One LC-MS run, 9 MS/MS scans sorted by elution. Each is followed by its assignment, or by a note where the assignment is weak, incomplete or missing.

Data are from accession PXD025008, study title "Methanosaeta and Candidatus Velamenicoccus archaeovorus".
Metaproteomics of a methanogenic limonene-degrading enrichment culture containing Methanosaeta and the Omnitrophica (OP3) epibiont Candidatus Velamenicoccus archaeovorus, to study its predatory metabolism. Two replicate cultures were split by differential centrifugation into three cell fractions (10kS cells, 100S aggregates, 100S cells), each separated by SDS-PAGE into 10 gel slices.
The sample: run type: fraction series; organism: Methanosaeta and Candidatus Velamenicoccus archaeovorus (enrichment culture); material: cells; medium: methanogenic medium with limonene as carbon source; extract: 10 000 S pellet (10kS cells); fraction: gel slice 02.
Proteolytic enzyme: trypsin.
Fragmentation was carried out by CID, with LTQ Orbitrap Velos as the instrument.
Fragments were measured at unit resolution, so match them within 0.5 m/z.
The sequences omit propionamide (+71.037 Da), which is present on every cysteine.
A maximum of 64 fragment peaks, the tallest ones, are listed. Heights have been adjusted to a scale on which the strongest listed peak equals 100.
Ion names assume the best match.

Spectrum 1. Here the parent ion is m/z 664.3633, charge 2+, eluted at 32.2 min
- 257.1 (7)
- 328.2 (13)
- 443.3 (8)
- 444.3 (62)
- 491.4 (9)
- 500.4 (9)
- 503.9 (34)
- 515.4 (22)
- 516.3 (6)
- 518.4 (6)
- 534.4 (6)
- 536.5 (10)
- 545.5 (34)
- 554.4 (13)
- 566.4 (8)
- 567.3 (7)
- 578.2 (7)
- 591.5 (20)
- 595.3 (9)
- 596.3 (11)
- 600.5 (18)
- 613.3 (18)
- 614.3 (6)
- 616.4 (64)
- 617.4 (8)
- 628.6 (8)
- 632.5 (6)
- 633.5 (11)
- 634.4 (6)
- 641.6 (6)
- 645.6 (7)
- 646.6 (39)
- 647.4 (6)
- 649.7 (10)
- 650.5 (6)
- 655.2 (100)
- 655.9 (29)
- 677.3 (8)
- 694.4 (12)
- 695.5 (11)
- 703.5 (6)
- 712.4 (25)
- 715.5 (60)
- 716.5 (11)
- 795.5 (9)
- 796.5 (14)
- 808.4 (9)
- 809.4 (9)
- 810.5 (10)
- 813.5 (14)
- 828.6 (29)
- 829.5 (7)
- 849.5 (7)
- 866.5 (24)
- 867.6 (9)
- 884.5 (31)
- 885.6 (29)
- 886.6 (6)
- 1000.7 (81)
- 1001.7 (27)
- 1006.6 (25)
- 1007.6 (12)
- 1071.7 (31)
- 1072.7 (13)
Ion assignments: 257.1 = b3, 328.2 = b4, 443.3 = b5, 444.3 = y4, 515.4 = y5, 516.3 = y5 iso1, 536.5 = y11^2+, 595.3 = b7-H2O, 596.3 = b7-NH3, 600.5 = y12^2+, 613.3 = b7, 614.3 = b7 iso1, 616.4 = y6, 617.4 = y6 iso1, 655.2 = p-H2O^2+, 694.4 = b8-H2O, 712.4 = b8, 715.5 = y7, 716.5 = y7 iso1, 795.5 = b9-H2O, 796.5 = b9-NH3, 813.5 = b9, 828.6 = y8, 829.5 = y8 iso1, 866.5 = b10-H2O, 884.5 = b10, 885.6 = y9, 886.6 = y9 iso1, 1000.7 = y10, 1001.7 = y10 iso1, 1071.7 = y11, 1072.7 = y11 iso1
First choice: AGQADGLVTAPISK, 99%
Cleavages seen: 9 of 13 | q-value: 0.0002

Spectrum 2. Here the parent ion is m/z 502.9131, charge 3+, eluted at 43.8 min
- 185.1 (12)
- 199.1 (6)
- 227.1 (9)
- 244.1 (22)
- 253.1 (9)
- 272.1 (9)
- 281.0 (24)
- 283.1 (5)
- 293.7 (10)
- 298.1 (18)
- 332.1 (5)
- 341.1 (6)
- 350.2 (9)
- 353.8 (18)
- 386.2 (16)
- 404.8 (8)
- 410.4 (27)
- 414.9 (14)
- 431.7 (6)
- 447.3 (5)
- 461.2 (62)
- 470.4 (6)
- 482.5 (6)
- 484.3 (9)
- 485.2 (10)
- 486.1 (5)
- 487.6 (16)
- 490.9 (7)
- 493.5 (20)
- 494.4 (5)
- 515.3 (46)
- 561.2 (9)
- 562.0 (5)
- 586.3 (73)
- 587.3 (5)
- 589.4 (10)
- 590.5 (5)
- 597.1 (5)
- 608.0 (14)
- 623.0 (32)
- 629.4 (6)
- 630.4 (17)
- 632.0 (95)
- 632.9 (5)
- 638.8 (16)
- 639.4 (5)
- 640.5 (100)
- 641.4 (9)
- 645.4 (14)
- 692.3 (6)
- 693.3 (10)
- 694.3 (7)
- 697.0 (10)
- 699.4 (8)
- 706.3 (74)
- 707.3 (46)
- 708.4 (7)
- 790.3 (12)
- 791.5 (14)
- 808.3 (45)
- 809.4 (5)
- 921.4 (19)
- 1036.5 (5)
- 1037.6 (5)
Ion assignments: 272.1 = y2, 293.7 = y5^2+, 332.1 = b3, 350.2 = y6^2+, 386.2 = y3, 404.8 = b7^2+, 431.7 = y7^2+, 461.2 = b8^2+, 515.3 = y4, 561.2 = b10^2+, 586.3 = y5, 587.3 = y5 iso1, 638.8 = y11^2+, 645.4 = b6, 699.4 = y6, 790.3 = b7-H2O, 808.3 = b7, 809.4 = b7 iso1, 921.4 = b8
First choice: MVTPSEYLAENPR, 99%
Cleavages seen: 8 of 12 | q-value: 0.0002

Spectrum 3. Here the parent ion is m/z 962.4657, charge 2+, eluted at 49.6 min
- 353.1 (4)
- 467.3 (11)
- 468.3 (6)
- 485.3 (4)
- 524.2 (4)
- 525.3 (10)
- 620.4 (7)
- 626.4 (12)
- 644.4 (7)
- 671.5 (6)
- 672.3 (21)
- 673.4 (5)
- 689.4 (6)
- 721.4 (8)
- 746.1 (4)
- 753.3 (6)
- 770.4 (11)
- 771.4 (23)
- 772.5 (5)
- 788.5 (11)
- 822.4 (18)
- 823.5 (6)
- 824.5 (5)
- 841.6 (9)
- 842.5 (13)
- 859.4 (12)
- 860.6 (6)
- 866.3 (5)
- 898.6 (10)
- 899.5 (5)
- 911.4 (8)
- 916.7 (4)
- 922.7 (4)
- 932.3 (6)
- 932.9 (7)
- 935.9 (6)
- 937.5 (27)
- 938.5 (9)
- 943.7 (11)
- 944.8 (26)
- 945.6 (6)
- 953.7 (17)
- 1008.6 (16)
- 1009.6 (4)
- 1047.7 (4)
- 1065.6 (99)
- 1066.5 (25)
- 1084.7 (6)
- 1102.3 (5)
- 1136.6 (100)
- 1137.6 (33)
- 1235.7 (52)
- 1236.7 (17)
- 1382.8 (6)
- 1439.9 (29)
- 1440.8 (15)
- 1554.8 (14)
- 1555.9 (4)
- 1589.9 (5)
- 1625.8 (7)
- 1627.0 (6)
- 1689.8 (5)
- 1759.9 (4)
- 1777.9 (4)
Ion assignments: 353.1 = b4-NH3, 467.3 = b5-H2O, 485.3 = b5, 525.3 = b6-NH3, 620.4 = y6, 671.5 = b7-H2O, 672.3 = b7-NH3, 673.4 = b7-NH3 iso1, 689.4 = b7, 721.4 = y7, 770.4 = b8-H2O, 771.4 = b8-NH3, 772.5 = b8-NH3 iso1, 788.5 = b8, 822.4 = y8, 823.5 = y8 iso1, 841.6 = b9-H2O, 842.5 = b9-NH3, 859.4 = b9, 898.6 = y19^2+ or b10-H2O, 916.7 = b10, 937.5 = y9, 938.5 = y9 iso1, 953.7 = p-H2O^2+, 1008.6 = y10, 1009.6 = y10 iso1, 1047.7 = y11-H2O, 1065.6 = y11, 1066.5 = y11 iso1, 1084.7 = b12-H2O, 1136.6 = y12, 1137.6 = y12 iso1, 1235.7 = y13, 1236.7 = y13 iso1, 1382.8 = y14, 1439.9 = y15, 1440.8 = y15 iso1, 1554.8 = y16, 1555.9 = y16 iso1, 1589.9 = b17-H2O, 1625.8 = y17, 1627.0 = y17 iso1, 1689.8 = b18-NH3, 1759.9 = b19-H2O
First choice: QGLADGFVAGADTTTSDVAK, 99%
Cleavages seen: 12 of 19 | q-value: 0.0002

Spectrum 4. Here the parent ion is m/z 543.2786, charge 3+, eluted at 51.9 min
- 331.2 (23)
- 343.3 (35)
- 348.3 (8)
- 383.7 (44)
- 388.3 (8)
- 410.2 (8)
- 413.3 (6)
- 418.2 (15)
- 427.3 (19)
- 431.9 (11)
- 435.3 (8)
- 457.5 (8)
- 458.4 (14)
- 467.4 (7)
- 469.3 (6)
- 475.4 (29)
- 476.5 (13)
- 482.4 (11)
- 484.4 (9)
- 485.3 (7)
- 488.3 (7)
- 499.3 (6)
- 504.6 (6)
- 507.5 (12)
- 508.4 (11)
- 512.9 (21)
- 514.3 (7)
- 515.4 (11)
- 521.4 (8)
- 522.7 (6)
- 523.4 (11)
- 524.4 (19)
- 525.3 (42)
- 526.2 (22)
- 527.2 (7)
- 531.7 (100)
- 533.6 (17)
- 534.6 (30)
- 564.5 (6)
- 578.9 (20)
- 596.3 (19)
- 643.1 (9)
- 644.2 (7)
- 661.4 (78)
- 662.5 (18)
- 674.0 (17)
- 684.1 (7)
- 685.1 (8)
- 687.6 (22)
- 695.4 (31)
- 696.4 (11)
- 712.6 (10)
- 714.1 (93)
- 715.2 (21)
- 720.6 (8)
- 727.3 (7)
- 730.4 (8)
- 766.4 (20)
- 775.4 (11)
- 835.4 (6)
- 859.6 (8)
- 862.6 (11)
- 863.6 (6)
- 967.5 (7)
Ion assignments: 331.2 = y5^2+, 348.3 = b6^2+, 383.7 = b7^2+, 388.3 = y6^2+, 418.2 = y3-NH3 or b8-H2O^2+, 427.3 = b8^2+, 431.9 = y7^2+, 435.3 = y3, 467.4 = y8^2+, 475.4 = b9-H2O^2+, 484.4 = b9^2+, 564.5 = y4, 596.3 = b5, 661.4 = y5, 662.5 = y5 iso1, 695.4 = b6, 727.3 = b13^2+, 766.4 = b7, 775.4 = y6, 835.4 = b8-H2O, 862.6 = y7, 863.6 = y7 iso1, 967.5 = b9
First choice: HVPFDVASNPEFLR, 99%
Cleavages seen: 8 of 13 | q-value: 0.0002

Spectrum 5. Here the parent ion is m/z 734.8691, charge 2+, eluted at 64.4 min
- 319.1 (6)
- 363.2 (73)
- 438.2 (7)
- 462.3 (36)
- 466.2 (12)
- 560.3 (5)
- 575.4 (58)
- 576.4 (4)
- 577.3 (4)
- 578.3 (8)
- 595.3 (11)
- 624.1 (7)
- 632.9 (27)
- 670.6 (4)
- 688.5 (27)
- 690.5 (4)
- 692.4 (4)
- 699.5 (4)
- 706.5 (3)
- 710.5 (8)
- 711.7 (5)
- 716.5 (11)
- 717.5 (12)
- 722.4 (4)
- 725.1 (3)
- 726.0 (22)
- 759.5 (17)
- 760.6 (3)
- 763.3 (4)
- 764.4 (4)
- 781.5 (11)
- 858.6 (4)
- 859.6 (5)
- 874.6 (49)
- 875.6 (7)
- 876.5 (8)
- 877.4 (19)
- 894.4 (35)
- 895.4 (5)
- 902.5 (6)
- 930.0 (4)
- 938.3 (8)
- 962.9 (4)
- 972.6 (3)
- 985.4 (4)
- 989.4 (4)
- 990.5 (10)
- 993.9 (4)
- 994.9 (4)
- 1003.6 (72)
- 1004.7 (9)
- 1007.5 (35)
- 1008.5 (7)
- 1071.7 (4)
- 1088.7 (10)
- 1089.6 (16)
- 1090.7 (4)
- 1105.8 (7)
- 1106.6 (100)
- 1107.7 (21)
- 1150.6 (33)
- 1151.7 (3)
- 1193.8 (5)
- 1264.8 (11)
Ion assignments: 319.1 = b3, 363.2 = y3, 438.2 = a4, 462.3 = y4, 466.2 = b4, 575.4 = y5, 576.4 = y5 iso1, 577.3 = b5-H2O, 578.3 = b5-NH3, 595.3 = b5, 632.9 = y11^2+, 688.5 = y6, 692.4 = b6-H2O, 706.5 = y12^2+, 710.5 = b6, 726.0 = p-H2O^2+, 759.5 = y7, 760.6 = y7 iso1, 763.3 = b7-H2O, 764.4 = b7-NH3, 781.5 = b7, 874.6 = y8, 875.6 = y8 iso1, 876.5 = b8-H2O, 877.4 = b8-NH3, 894.4 = b8, 895.4 = b8 iso1, 990.5 = b9-NH3, 1003.6 = y9, 1004.7 = y9 iso1, 1007.5 = b9, 1008.5 = b9 iso1, 1088.7 = b10-H2O, 1089.6 = b10-NH3, 1090.7 = b10-NH3 iso1, 1106.6 = b10, 1107.7 = b10 iso1, 1150.6 = y10, 1151.7 = y10 iso1, 1193.8 = b11, 1264.8 = y11
First choice: GFNFEDAILVSEK, 99%
Cleavages seen: 11 of 12 | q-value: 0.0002

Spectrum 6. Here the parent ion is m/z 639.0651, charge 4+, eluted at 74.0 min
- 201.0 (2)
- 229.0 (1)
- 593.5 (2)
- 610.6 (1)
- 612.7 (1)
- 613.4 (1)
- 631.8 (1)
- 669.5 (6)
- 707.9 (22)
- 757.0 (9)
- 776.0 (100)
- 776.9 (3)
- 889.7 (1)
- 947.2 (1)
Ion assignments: 201.0 = a2, 707.9 = y17^3+, 757.0 = y18^3+, 776.0 = y19^3+
First choice: DIGFDLDYDYIRPYIHPDGIR, 90%
Cleavages seen: 3 of 20 | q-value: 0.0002

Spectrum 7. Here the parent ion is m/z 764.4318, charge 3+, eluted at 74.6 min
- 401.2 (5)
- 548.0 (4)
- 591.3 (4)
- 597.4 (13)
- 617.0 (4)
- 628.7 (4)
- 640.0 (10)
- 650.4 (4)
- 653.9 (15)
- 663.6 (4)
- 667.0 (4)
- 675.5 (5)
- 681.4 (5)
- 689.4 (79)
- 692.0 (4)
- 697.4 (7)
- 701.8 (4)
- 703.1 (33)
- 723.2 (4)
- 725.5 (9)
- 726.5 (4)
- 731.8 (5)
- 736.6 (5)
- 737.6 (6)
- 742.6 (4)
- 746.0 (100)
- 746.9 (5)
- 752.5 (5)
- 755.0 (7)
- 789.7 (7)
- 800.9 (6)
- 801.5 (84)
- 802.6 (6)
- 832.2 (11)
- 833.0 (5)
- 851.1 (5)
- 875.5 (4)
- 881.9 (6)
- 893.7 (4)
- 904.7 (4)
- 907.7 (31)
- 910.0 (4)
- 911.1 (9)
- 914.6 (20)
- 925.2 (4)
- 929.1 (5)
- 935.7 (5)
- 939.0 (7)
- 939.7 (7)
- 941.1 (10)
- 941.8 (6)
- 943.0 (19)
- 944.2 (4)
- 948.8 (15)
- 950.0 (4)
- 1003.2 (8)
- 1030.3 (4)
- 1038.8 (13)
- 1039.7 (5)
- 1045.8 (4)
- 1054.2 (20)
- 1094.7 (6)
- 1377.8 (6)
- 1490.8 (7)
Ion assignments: 591.3 = y5, 640.0 = b12^2+, 689.4 = b13^2+, 703.1 = y19^3+, 746.0 = b14^2+, 801.5 = y7, 802.6 = y7 iso1, 851.1 = b16^2+, 907.7 = b17^2+, 914.6 = y8, 943.0 = b18^2+, 948.8 = y17^2+, 1054.2 = y19^2+, 1377.8 = b13, 1490.8 = b14
First choice: AIPLEAFHGVENVIPILAPYK, 99%
Cleavages seen: 8 of 20 | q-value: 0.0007

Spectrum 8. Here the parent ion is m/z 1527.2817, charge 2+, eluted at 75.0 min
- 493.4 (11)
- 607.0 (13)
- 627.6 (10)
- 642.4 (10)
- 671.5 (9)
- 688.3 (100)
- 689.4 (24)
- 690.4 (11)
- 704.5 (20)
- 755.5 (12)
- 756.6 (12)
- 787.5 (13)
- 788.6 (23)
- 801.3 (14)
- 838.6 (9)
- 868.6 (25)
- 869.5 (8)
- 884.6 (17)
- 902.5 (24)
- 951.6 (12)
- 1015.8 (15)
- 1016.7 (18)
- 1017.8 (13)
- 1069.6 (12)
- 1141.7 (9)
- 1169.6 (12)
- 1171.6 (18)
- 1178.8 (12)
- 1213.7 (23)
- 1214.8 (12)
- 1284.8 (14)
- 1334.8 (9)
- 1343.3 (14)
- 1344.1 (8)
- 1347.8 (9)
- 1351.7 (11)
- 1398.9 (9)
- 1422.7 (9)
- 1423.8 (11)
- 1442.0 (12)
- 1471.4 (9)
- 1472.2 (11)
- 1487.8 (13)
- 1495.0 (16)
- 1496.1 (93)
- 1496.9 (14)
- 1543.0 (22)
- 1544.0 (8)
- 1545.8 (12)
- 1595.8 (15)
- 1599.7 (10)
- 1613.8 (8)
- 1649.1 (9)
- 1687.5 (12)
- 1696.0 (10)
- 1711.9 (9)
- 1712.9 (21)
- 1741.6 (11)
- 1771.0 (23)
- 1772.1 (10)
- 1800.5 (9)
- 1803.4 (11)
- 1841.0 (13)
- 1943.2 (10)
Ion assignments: 671.5 = y6-NH3, 688.3 = y6, 689.4 = y6 iso1, 755.5 = b7, 787.5 = y7, 868.6 = b8, 869.5 = b8 iso1, 1015.8 = b9, 1141.7 = a11, 1169.6 = b11, 1213.7 = y11, 1214.8 = y11 iso1, 1284.8 = b12, 1398.9 = b13, 1423.8 = y13-H2O, 1442.0 = y13, 1543.0 = y14, 1544.0 = y14 iso1, 1595.8 = b15-NH3, 1711.9 = b16, 1841.0 = b17
First choice: LPQGVEMIM(+15.99)PGDNITVEAELIVPIAMEK, 50% / LPQGVEM(+15.99)IMPGDNITVEAELIVPIAMEK, 35%
The peaks do not settle the modification site.

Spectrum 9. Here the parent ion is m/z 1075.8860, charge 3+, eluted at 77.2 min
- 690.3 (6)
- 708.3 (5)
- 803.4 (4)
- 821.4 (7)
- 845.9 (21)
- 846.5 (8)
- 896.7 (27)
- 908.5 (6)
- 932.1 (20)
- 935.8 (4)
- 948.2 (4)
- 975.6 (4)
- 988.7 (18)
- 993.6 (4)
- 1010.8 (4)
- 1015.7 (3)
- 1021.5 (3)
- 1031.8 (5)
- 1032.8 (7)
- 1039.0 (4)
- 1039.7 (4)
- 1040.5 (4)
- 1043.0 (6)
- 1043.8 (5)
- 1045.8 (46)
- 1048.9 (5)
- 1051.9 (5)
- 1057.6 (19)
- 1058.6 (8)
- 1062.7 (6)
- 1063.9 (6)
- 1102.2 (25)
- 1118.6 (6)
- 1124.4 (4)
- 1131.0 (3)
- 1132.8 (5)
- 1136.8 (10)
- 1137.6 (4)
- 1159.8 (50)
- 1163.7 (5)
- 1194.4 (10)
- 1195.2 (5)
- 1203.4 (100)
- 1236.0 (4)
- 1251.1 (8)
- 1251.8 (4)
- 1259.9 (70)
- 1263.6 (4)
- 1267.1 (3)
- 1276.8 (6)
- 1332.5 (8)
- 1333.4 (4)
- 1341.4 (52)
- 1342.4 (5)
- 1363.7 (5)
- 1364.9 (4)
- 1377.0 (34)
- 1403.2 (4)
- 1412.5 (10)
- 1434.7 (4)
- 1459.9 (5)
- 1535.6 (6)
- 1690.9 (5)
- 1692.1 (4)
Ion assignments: 690.3 = b7-H2O, 708.3 = b7, 803.4 = b8-H2O, 821.4 = b8, 845.9 = y15^2+, 896.7 = y16^2+, 908.5 = b9, 932.1 = y17^2+, 988.7 = y18^2+, 1045.8 = y19^2+, 1102.2 = y20^2+, 1118.6 = b11-H2O, 1136.8 = b11 or b22^2+, 1159.8 = y21^2+, 1194.4 = y22-H2O^2+, 1203.4 = y22^2+, 1259.9 = y23^2+, 1341.4 = y24^2+, 1363.7 = b13, 1364.9 = b13 iso1, 1377.0 = y25^2+, 1412.5 = y26^2+, 1434.7 = b14, 1690.9 = y15, 1692.1 = y15 iso1
First choice: DDATAAYLSDLNLATPALEDIVHQMIGLVR, 90%
Cleavages seen: 12 of 29 | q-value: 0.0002